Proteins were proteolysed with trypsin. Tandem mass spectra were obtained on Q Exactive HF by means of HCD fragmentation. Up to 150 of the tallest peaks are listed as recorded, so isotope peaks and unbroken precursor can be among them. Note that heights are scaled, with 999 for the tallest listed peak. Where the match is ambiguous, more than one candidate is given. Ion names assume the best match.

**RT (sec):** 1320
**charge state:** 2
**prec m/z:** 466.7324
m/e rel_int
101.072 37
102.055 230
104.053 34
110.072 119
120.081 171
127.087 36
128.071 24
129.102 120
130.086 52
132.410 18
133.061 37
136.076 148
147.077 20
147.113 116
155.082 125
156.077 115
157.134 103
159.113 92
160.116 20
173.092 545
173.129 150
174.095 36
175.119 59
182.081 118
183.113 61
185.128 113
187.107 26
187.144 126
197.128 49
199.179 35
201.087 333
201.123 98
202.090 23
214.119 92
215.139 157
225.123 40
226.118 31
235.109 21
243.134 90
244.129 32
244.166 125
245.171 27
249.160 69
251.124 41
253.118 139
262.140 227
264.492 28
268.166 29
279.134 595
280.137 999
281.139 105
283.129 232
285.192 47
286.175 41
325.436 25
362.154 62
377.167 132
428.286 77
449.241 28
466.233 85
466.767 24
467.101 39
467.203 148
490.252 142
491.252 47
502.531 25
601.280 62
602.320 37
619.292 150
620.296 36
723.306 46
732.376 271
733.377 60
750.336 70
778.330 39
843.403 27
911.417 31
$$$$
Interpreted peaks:
147.113: y1
262.140: y2
377.167: y3
490.252: y4
619.292: y5
732.376: y6
201.087: b2
129.102: y1-H2O
130.086: y1-NH3
244.129: y2-H2O
601.280: y5-H2O
843.403: y7-H2O
173.092: a2
286.175: a3
102.055: immonium E
174.095: a2 isotope
202.090: b2 isotope
491.252: y4 isotope
620.296: y5 isotope
733.377: y6 isotope
Peptide: AELELDDK
Assignment confidence: secure, 99%
PTMs: none
Elemental formula: C39H65N9O17
Monoisotopic mass: 931.4498 Da
Error: +0.4 ppm
Cleavages seen: 6 of 7